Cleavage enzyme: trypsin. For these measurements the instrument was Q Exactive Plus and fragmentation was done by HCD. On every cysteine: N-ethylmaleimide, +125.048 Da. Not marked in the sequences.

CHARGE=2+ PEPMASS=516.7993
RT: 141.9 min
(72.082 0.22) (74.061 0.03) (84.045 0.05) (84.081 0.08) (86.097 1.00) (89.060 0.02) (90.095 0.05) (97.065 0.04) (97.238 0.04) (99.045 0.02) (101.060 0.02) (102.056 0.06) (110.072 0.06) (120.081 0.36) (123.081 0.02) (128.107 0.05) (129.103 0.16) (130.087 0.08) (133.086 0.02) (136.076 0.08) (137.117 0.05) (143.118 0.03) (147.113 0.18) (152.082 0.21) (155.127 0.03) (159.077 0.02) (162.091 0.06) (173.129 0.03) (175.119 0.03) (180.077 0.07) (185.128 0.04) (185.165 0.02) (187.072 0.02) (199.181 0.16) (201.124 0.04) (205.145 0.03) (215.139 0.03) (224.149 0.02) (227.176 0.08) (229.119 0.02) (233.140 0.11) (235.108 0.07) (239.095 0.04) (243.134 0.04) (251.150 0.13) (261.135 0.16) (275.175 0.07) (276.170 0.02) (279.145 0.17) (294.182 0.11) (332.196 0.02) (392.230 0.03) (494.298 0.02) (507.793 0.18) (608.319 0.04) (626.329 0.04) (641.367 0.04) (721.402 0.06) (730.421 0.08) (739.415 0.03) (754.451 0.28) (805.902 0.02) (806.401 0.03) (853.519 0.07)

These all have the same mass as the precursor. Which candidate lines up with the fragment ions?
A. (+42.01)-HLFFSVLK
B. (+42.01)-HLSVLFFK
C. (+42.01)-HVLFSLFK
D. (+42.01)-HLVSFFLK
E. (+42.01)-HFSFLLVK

Option: C; peptide: (+42.01)-HVLFSLFK. The b and y ions that match come to 3 for A, 5 for B, 11 for C, 6 for D and 3 for E.

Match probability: 0.85
Annotated peaks: 72.082: imm V, 84.081: imm K-NH3, 86.097: imm L/I, 110.072: imm H, 120.081: imm F, 129.103: y1-H2O, 130.087: y1-NH3, 147.113: y1, 152.082: a1, 173.129: internal SL-CO, 180.077: b1, 201.124: internal SL, 235.108: internal FS, 251.150: a2, 261.135: b2-H2O, 276.170: y2-H2O, 279.145: b2, 294.182: y2, 392.230: b3, 494.298: y4, 507.793: p-H2O 2+, 608.319: b5-H2O, 626.329: b5, 641.367: y5, 721.402: b6-H2O, 739.415: b6, 754.451: y6, 853.519: y7